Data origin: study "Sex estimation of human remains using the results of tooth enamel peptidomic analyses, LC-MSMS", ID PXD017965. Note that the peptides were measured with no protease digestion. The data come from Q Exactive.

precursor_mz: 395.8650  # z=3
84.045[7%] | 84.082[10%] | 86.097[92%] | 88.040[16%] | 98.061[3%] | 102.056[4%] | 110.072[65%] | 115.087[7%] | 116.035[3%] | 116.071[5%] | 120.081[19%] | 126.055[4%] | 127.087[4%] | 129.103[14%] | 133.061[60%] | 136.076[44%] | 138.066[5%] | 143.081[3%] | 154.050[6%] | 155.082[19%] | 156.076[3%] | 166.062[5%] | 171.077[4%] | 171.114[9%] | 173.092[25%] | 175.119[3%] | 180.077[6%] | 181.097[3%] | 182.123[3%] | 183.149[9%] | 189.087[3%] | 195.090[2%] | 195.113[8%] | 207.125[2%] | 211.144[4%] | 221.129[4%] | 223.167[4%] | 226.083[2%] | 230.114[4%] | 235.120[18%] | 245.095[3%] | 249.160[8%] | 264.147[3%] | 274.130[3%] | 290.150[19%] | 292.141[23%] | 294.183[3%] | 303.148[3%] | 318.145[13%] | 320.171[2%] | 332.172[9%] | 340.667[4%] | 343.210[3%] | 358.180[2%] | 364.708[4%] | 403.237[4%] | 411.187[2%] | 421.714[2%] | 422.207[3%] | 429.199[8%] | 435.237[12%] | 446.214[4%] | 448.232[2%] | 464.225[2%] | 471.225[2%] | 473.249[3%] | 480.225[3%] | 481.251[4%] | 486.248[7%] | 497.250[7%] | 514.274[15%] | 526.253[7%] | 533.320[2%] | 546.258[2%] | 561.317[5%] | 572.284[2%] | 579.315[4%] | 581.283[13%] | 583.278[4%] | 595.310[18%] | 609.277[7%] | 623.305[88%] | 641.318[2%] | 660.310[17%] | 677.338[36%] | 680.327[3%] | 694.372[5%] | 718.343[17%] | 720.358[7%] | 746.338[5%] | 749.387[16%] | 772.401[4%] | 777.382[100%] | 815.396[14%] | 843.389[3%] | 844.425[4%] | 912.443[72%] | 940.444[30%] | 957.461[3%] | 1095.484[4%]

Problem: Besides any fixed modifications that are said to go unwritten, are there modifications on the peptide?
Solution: No modification to report.

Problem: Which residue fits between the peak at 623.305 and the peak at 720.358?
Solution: Gap: 97.053 | Match: proline (P) | Residue mass: 97.053

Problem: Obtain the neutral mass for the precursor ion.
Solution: With 1.00728 as the proton mass, (m/z − 1.00728) × 3 = 1184.573 Da.

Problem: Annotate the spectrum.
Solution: L/I immonium (86.097); H immonium (110.072); y1-17 (116.035); internal PG-28 (127.087); y1 (133.061); Y immonium (136.076); internal PG (155.082); internal GH (195.090); b2 (195.113); internal PH-28 (207.125); internal PH (235.120); internal HPG (292.141); b6-18^2 (303.148); internal PGY (318.145); b3 (332.172); internal HPGH (429.199); internal PGHPG (446.214); b5 (486.248); internal PHPGH (526.253); y5-17 (546.258); a6 (595.310); internal PGHPGY (609.277); b6 (623.305); b7 (720.358); a8 (749.387); b8 (777.382); b9 (940.444)

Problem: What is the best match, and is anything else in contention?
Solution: PPHPGHPGYIN (99%)